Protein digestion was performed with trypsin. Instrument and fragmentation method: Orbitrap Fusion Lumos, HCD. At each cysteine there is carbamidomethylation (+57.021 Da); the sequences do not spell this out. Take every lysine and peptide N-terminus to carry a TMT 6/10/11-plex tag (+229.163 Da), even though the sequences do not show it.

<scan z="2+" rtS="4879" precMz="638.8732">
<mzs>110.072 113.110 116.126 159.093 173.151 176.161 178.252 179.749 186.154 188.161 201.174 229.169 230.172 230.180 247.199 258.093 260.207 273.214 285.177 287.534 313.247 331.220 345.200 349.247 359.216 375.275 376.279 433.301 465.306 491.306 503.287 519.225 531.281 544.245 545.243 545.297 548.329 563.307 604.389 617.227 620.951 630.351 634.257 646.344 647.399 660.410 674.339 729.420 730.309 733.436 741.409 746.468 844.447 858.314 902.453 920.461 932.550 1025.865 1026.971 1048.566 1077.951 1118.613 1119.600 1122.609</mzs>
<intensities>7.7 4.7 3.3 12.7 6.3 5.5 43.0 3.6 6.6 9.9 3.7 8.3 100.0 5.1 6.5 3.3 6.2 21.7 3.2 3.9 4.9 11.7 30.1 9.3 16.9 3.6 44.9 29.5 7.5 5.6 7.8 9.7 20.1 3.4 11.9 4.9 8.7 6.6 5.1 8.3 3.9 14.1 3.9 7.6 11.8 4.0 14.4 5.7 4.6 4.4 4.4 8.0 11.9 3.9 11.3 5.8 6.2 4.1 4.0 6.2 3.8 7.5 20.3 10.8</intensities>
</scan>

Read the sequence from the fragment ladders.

The precursor appears at m/z 638.8732 with charge 2+; its neutral mass is 1275.732 Da.

The y series goes from the C-terminus, and its starting value is water plus a proton (19.018):
y1 376.279: +357.261 = K(+229.16)
y2 433.301: +57.022 = G
y3 548.329: +115.028 = D
y4 647.399: +99.070 = V
y5 746.468: +99.069 = V
y6 932.550: +186.082 = W
Last y -> MH+ (whole peptide): 344.19 = D with the terminal +229.16

b ladder, starting at 1.007 for a proton, read from the N-terminus:
b1 345.200: +344.193 = D with the terminal +229.16
b2 531.281: +186.081 = W
b3 630.351: +99.070 = V
b4 729.420: +99.069 = V
b5 844.447: +115.027 = D
From the last b ion to the whole peptide (MH+, less water): 414.28 = perhaps G + K(+229.16) (order unknown)

Peptide matched to the spectrum: DWVVDGK, computed mass 1275.723 Da.

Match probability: 99%
Ion assignments: 159.093 W immonium; 230.172 intact tag; 345.200 b(1); 376.279 y(1); 433.301 y(2); 503.287 a(2); 531.281 b(2); 548.329 y(3); 630.351 b(3); 647.399 y(4); 729.420 b(4); 746.468 y(5); 844.447 b(5); 932.550 y(6)